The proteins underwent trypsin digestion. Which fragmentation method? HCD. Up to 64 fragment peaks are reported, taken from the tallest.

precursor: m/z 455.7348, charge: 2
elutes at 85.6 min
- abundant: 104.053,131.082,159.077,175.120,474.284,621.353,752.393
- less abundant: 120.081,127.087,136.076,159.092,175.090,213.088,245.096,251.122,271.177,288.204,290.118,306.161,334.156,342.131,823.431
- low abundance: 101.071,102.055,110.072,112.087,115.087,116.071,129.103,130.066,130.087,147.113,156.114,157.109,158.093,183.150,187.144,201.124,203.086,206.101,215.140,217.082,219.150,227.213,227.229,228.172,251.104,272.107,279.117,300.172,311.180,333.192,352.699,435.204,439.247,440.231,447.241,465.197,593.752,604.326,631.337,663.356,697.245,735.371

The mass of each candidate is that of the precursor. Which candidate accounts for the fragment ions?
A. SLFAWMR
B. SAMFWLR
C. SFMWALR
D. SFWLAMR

B fits best. Matched b and y ions per candidate: 4 for A, 9 for B, 3 for C and 3 for D.

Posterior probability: 0.99
What each peak is: 175.120 = y1 | 288.204 = y2 | 474.284 = y3 | 621.353 = y4 | 311.180 = y4(2+) | 752.393 = y5 | 823.431 = y6 | 159.077 = b2 | 290.118 = b3 | 157.109 = y1-H2O | 158.093 = y1-NH3 | 271.177 = y2-NH3 | 604.326 = y4-NH3 | 735.371 = y5-NH3 | 272.107 = b3-H2O | 131.082 = a2 | 175.090 = int(AM-CO) | 203.086 = int(AM) | 251.122 = int(MF-CO) | 279.117 = int(MF) | 300.172 = int(WL) | 306.161 = int(FW-CO) | 334.156 = int(FW) | 447.241 = int(FWL) | 465.197 = int(MFW) | 104.053 = M immonium | 112.087 = R-NH3 immonium | 120.081 = F immonium | 159.092 = W immonium